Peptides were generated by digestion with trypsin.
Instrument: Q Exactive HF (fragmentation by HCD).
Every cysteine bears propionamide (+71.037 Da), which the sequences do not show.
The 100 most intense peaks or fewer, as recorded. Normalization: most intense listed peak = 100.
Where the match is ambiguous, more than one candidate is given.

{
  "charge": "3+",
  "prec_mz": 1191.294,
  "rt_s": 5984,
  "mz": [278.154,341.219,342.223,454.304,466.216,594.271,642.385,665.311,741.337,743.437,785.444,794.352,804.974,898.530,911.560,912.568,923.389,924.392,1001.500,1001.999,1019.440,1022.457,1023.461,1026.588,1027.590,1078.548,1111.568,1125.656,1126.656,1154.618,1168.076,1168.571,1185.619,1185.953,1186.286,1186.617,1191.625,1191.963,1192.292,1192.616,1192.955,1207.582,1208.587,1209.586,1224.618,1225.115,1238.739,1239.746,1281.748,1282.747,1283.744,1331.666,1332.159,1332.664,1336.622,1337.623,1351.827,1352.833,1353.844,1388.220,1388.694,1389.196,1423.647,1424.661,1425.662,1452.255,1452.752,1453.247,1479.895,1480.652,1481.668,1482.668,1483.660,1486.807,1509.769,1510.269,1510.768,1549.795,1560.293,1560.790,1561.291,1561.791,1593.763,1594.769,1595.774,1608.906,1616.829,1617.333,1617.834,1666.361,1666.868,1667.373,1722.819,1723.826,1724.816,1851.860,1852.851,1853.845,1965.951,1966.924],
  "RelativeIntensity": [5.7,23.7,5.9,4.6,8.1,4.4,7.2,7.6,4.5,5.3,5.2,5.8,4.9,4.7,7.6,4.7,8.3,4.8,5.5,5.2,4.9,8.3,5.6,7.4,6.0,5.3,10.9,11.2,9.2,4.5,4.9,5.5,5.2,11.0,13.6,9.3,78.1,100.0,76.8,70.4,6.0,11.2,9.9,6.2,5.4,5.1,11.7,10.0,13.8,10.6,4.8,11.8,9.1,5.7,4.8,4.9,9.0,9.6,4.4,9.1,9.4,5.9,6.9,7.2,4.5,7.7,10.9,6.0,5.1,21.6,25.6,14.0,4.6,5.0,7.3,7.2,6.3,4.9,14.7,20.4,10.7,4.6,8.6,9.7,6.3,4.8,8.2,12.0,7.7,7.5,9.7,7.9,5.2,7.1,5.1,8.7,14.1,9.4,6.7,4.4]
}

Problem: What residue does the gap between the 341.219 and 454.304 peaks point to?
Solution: Observed difference: 113.085. Matching residue: leucine or isoleucine (L/I). Residue mass: 113.084.

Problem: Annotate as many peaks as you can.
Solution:
- y2 +MK, 278.154
- y4 +GM, 466.216
- y5 +Q, 594.271
- y6 +A, 665.311
- y7 +E, 794.352
- y8 +E, 923.389
- y9 +V, 1022.457
- y11 +GK, 1207.582
- y12 +E, 1336.622
- y13 +S, 1423.647
- y14 +G, 1480.652
- y15 +L, 1593.763
- y16 +E, 1722.819
- y17 +E, 1851.860
- b3 +IQV, 341.219
- b4 +L, 454.304
- b8, 911.560
- b9 +D, 1026.588
- b10 +V, 1125.656
- b11 +L, 1238.739
- b12 +L, 1351.827
- b13 +Q, 1479.895
- p-NH3+++, 1185.619
- b3 iso1, 342.223
- b8 iso1, 912.568
- y8 iso1, 924.392
- y9 iso1, 1023.461
- b9 iso1, 1027.590
- b10 iso1, 1126.656
- p-NH3+++ iso1, 1185.953
- p-NH3+++ iso2, 1186.286
- p-NH3+++ iso3, 1186.617
- y11 iso1, 1208.587
- y11 iso2, 1209.586
- b11 iso1, 1239.746
- y12 iso1, 1337.623
- b12 iso1, 1352.833
- b12 iso2, 1353.844
- y13 iso1, 1424.661
- y13 iso2, 1425.662
- y15 iso1, 1594.769
- y15 iso2, 1595.774
- y16 iso1, 1723.826
- y16 iso2, 1724.816
- y17 iso1, 1852.851
- y17 iso2, 1853.845

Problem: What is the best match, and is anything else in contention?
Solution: IQVLTDKIDVLLQQIEELGSEGKVEEAQGMMK [99%]

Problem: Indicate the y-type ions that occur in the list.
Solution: y2, y4, y5, y6, y7, y8, y9, y11, y12, y13, y14, y15, y16 and y17.